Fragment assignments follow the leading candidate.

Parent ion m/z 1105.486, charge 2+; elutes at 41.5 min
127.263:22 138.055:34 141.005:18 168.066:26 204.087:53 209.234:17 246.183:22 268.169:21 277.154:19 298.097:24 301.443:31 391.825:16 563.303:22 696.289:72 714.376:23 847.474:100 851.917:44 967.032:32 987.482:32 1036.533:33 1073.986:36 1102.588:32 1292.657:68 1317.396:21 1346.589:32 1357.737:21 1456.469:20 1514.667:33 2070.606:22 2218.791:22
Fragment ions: 246.183 [y2 +VK], 714.376 [y6], 987.482 [y9 +TGD], 1346.589 [y12 +PM[Oxidation]D], 1514.667 [y14 +PA], 298.097 [b2 +HC[Carbamidomethyl]], 696.289 [b6]
Candidates:
* HC[Carbamidomethyl]GNNLPAPM[Oxidation]DTGDSFAYVK [90%]
Modifications: carbamidomethylation on C2 and oxidation on M10; Elemental formula: C94H140N26O32S2; Calculated mass: 2208.9568 Da; Explained intensity: 25%; Bond coverage: 6 of 19; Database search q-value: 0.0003; Organism: Danio rerio; Residues the ladder does not order: H1-C2, G3-L6, P7-A8, P9-D11, T12-D14, S15-Y18, V19-K20

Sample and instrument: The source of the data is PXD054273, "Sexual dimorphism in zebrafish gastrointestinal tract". Biological source: Danio rerio. Conditions of this sample: material: gastrointestinal tract. For digestion, trypsin was used. MS instrument: Q Exactive HF | fragmentation: HCD.